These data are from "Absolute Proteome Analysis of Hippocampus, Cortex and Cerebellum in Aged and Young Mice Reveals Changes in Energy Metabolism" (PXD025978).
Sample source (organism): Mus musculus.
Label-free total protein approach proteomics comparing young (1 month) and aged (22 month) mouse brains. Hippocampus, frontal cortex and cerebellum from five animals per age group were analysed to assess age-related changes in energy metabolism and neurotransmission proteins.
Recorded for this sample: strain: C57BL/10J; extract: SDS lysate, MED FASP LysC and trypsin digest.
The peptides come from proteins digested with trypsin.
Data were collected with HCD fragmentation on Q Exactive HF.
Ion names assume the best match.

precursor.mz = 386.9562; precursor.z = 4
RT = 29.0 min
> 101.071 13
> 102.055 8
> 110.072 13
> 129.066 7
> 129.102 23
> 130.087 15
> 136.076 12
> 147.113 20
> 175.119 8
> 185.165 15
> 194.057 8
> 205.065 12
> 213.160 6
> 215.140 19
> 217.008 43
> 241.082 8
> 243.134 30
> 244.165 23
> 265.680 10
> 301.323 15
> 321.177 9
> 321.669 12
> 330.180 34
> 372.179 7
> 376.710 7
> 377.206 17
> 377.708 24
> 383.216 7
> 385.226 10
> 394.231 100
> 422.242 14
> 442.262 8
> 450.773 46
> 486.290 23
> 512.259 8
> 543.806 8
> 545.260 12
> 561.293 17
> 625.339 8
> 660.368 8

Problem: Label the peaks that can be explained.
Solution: 101.07 imm(Q), 102.06 imm(E), 129.10 y1-18, 130.09 y1-17, 147.11 y1, 215.14 a2, 243.13 b2, 265.68 y4^2+, 372.18 b3, 385.23 y6-18^2+, 394.23 y6^2+, 442.26 y7-17^2+, 450.77 y7^2+, 486.29 y8^2+, 543.81 y9^2+

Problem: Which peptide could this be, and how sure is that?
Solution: LEESDALQEARRK
Confidence: firm, 99%

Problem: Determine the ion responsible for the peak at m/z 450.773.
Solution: The ion y7^2+ accounts for m/z 450.773: the last 7 residues (LQEARRK), charge 2+.

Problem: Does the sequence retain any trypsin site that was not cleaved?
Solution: 2 left uncut: after R11 and R12.